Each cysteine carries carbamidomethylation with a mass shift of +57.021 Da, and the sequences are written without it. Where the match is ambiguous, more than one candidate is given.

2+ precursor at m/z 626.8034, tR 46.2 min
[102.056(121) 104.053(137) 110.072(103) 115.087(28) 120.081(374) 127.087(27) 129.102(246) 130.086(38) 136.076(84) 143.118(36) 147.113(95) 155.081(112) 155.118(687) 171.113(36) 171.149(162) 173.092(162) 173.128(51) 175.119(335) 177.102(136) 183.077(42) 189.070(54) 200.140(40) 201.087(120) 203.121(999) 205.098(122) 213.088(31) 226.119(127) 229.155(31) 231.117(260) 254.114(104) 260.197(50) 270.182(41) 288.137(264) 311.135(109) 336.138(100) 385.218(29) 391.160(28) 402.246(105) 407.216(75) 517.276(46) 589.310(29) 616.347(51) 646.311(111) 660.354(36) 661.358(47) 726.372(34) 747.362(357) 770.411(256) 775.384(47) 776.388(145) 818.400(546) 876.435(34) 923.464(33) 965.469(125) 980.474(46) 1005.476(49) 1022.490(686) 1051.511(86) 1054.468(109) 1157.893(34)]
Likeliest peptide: VMGFATEDQVR - 99%
Modified residues: none
Formula: C53H85N15O18S
Monoisotopic mass: 1251.5918 Da
Mass error: +0.4 ppm
Intensity explained: 60%
Backbone bonds with an ion: 8 of 10
From protein: ADP/GDP-polyphosphate phosphotransferase (Pden_3709, A1B8D2)
Marked peaks:
102.06	immonium E
104.05	immonium M
120.08	immonium F
155.08	int AT-H2O
173.09	int AT
175.12	y1
177.10	int GF-CO
189.07	int MG
203.12	a2
205.10	int GF
231.12	b2
288.14	b3
336.14	int MGF
385.22	y3-NH3
402.25	y3
517.28	y4
646.31	y5
747.36	y6
818.40	y7
965.47	y8
1022.49	y9

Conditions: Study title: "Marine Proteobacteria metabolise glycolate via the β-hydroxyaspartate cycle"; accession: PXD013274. Derived from Paracoccus denitrificans PD1222. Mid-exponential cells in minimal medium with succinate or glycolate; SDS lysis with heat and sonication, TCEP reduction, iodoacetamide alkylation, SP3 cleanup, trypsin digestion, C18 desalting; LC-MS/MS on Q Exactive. Experimental condition: strain: PD1222; material: cells; time: mid-exponential phase; extract: SDS lysate, tryptic peptides (SP3). Enzyme: trypsin. Spectra were acquired on Q Exactive.